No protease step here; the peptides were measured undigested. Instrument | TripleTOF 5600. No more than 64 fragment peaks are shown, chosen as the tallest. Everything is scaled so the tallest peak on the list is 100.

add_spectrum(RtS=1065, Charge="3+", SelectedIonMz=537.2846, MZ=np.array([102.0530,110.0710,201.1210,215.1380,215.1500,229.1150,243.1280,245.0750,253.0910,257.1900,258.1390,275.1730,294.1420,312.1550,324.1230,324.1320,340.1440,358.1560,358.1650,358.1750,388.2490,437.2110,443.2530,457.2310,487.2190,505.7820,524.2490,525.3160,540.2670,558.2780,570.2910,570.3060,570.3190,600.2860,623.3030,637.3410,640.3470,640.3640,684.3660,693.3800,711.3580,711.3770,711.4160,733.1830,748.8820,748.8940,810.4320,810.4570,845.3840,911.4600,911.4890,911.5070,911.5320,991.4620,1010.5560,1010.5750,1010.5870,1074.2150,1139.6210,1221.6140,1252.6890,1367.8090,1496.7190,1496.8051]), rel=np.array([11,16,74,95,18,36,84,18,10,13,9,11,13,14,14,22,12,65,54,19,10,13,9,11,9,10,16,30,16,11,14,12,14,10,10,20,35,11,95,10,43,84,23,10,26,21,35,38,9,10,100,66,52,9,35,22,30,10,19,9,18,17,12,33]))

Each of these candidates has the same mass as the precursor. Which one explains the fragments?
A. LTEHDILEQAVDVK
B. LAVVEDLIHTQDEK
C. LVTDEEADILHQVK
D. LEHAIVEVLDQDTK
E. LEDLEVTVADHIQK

Answer: E, LEDLEVTVADHIQK. Counting the matched b and y ions gives 4 for A, 2 for B, 3 for C, 4 for D and 18 for E.

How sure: 99%
Peak identities: 911.4890 -> y8; 215.1380 -> a2; 684.3660 -> y12^2; 711.3770 -> y6; 243.1280 -> b2; 201.1210 -> int. VT; 358.1560 -> int. EDL; 358.1650 -> b3; 810.4570 -> y7; 229.1150 -> int. DL; 640.3470 -> y5; 1010.5560 -> y9; 525.3160 -> y4; 748.8820 -> y13^2; 324.1320 -> int. ADH; 1139.6210 -> y10; 245.0750 -> int. ED; 1252.6890 -> y11; 110.0710 -> imm(H); 312.1550 -> y5-17^2; 437.2110 -> int. ADHI; 340.1440 -> b3-18; 1496.7190 -> y13; 570.3060 -> y10^2; 275.1730 -> y2; 102.0530 -> imm(E); 457.2310 -> int. DLEV; 693.3800 -> y6-18; 388.2490 -> y3; 623.3030 -> y5-17; 253.0910 -> int. DH; 505.7820 -> y9^2; 600.2860 -> b5; 443.2530 -> int. LEVT; 258.1390 -> y2-17